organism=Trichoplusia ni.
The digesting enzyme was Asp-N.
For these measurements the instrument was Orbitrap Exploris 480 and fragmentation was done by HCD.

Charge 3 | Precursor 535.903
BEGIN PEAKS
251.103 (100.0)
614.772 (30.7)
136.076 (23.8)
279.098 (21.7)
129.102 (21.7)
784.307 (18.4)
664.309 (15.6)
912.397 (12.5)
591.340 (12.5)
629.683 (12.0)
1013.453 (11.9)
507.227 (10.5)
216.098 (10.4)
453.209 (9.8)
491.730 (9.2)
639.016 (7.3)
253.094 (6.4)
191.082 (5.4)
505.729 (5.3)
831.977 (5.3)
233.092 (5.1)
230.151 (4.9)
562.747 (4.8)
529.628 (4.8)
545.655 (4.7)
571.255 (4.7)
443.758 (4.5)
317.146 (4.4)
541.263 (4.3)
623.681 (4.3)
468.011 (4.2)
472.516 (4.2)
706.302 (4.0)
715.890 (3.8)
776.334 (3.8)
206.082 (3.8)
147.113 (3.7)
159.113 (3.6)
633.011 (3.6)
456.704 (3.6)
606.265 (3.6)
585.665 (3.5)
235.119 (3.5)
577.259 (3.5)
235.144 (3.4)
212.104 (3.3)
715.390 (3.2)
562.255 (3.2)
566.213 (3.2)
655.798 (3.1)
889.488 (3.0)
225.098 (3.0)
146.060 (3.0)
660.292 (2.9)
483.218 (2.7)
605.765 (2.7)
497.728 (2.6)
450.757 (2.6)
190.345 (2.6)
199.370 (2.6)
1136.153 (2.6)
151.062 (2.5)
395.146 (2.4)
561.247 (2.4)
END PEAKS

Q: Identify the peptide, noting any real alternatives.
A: DYVSQTKGNC[+57.0215]PHAE (99%)

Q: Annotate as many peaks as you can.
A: Imm-Y (136.08), internal SQ (216.10), internal TK (230.15), internal PH (235.12), a2 (251.10), b2 (279.10), internal SQT (317.15), y4 (453.21), y8^2 (456.70), y9^2 (507.23), y10-H2O^2 (562.26), y10-NH3^2 (562.75), y10^2 (571.26), b10^2 (577.26), y11-H2O^2 (605.77), y11-NH3^2 (606.27), y11^2 (614.77), y12-NH3^2 (655.80), y12^2 (664.31), y7 (784.31), y8 (912.40), y9 (1013.45)

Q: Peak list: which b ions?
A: b2 and b10.

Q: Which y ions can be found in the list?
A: y4, y7, y8, y9, y10, y11 and y12.